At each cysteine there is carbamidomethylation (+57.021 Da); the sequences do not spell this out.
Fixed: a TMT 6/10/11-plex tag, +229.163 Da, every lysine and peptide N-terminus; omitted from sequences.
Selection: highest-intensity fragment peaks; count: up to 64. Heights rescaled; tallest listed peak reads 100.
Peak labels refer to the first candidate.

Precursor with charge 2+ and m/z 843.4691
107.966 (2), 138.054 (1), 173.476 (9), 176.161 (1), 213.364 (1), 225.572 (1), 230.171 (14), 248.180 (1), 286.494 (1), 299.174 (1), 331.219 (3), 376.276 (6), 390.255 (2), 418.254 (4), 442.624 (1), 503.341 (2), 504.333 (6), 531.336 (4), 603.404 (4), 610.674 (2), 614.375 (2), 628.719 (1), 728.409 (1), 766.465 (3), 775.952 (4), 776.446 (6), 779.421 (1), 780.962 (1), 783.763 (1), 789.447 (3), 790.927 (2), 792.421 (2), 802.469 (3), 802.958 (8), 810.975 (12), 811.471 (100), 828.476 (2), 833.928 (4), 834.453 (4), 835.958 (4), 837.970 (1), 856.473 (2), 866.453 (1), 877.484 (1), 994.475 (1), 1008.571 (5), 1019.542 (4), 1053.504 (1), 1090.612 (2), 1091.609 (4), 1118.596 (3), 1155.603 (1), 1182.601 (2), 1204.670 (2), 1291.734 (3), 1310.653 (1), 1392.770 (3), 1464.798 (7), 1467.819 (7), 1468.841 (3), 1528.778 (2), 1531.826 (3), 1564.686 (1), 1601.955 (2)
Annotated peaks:
  376.276 y1
  504.333 y2
  603.404 y3
  766.465 y4
  1008.571 y6
  1155.603 y7
  331.219 b1
  418.254 b2
  531.336 b3
  792.421 b5
  1182.601 b8
  1310.653 b9
  877.484 y5-17
  1091.609 y7-64
  614.375 b4-64
  728.409 b5-64
  856.473 b6-64
  1019.542 b7-64
  390.255 a2
  503.341 a3
  811.471 precursor-64^2+
  834.453 precursor-18^2+
  230.171 whole tag
Candidate: TSLM[Oxidation]NQYVQK
Confidence: confident, 99%
Mods: oxidation on M4; Formula: C68[13C]8H126N16[15N]2O22S; Matched intensity: 59%; Bond coverage: 9 of 9; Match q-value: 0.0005; Protein match: GTP-binding protein YPTC5 (YPTC5, Q39573); Location: 22-31; Organism: Chlamydomonas reinhardtii; Observed mass: 1684.924 Da; Residues the ladder does not order: none

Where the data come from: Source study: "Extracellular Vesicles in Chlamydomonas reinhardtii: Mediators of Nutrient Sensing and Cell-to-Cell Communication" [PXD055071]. Organism(s): Chlamydomonas reinhardtii. Sample details: material: extracellular vesicles from culture medium. The digest was prepared with trypsin. Mass spectrometer: Orbitrap Fusion. Fragmentation method: HCD.